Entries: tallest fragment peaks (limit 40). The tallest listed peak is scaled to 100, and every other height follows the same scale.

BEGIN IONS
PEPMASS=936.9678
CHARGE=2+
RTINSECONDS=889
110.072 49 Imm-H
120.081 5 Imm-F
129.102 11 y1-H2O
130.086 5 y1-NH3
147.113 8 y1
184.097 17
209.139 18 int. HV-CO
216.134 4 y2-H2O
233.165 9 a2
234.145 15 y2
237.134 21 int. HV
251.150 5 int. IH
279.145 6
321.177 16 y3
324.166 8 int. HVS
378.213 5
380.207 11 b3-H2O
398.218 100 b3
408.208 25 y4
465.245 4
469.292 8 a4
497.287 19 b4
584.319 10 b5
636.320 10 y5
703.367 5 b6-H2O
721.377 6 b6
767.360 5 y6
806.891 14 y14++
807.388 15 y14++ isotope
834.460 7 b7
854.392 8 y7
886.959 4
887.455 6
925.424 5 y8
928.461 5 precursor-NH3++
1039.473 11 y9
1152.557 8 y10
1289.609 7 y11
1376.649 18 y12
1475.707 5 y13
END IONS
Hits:
1. FIHVSHLNASMK[Succinyl]SSSK | 0.99
Modifications: succinylation on K12 | Intensity explained: 92% | Cleavages seen: 14 of 15 | From protein: NADH dehydrogenase [ubiquinone] 1 alpha subcomplex subunit 9, mitochondrial (Ndufa9, Q9DC69) | Protein positions: 164-179 | Residues whose order the peaks leave open: F1-I2

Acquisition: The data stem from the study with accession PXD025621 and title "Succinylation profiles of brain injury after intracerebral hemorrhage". Source species: Mus musculus. Sample conditions: strain: C57BL/6; material: brain tissue; treatment: sham (saline injection); time: 3 days after surgery; extract: succinyllysine-enriched peptides. Digestion was done with trypsin. For these measurements the instrument was Q Exactive HF and fragmentation was done by HCD.